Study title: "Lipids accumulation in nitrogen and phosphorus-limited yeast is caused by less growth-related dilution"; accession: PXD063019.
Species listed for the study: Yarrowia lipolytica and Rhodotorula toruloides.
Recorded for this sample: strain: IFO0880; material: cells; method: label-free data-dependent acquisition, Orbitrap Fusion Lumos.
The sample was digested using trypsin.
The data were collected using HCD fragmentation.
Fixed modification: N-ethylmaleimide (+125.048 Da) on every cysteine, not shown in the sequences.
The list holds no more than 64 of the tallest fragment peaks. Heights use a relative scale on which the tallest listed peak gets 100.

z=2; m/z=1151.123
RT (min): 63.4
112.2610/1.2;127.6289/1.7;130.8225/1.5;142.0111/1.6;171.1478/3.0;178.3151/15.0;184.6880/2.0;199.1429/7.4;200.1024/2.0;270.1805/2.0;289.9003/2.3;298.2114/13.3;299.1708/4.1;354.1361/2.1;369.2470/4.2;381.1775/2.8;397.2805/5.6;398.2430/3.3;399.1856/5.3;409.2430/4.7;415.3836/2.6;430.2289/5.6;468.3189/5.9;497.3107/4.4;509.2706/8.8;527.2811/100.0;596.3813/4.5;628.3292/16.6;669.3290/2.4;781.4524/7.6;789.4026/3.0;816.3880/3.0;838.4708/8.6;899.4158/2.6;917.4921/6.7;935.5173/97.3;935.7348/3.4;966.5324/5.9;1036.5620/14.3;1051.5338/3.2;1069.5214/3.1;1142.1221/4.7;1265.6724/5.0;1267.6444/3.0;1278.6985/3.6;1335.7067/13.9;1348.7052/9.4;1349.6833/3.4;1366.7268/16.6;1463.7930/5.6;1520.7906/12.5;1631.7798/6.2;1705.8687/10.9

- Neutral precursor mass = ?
  2300.231 Da, i.e. (m/z − 1.00728) × 2.

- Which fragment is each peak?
  430.2289 → y4
527.2811 → y5 +P
628.3292 → y6 +T
935.5173 → y9 +PPL
1036.5620 → y10 +T
1278.6985 → y12 +EL
1335.7067 → y13 +G
1520.7906 → y15 +GQ
1705.8687 → y17 +GQ
199.1429 → b2 +VV
298.2114 → b3 +V
397.2805 → b4 +V
468.3189 → b5 +A
596.3813 → b6 +Q
781.4524 → b8 +GQ
838.4708 → b9 +G
966.5324 → b10 +Q
1265.6724 → b13 +GEL
1366.7268 → b14 +T
1463.7930 → b15 +P
509.2706 → y5-18
1348.7052 → b14-18
1349.6833 → b14-17
171.1478 → a2
1142.1221 → prec-18^2+
200.1024 → internal-AQ
270.1805 → internal-VVA
299.1708 → internal-VAQ
369.2470 → internal-VVVA
381.1775 → internal-PPGE
409.2430 → internal-LTPP

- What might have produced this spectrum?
  VVVVAQGQGQGELTPPLTPPGEK
Posterior probability: 99%

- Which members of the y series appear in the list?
  y4, y5, y6, y9, y10, y12, y13, y15 and y17.

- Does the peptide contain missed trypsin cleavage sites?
  No, none.

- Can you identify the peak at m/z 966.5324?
  Identity of m/z 966.5324: b10 - the first 10 residues (VVVVAQGQGQ), charge 1+.